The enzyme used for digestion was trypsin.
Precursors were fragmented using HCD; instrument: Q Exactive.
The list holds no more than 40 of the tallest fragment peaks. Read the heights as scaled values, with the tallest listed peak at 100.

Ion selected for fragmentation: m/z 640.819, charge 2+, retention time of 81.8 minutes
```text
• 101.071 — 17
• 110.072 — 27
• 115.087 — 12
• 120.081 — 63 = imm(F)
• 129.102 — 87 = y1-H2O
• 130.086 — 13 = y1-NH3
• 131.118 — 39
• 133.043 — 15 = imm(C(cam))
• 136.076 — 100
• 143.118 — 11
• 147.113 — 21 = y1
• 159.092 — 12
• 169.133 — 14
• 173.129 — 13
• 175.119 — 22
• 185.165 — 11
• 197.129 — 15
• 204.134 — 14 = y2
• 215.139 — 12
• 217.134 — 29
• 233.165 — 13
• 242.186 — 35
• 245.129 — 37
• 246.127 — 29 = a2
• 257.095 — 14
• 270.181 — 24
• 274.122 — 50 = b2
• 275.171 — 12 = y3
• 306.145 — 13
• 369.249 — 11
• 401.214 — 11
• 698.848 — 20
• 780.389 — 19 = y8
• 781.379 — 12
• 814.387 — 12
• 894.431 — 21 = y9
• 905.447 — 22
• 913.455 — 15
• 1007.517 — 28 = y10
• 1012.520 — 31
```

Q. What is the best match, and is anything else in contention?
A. LC[Carbamidomethyl]LNGSFDVAGK (confidence 99%)

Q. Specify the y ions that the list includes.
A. y1, y2, y3, y8, y9 and y10.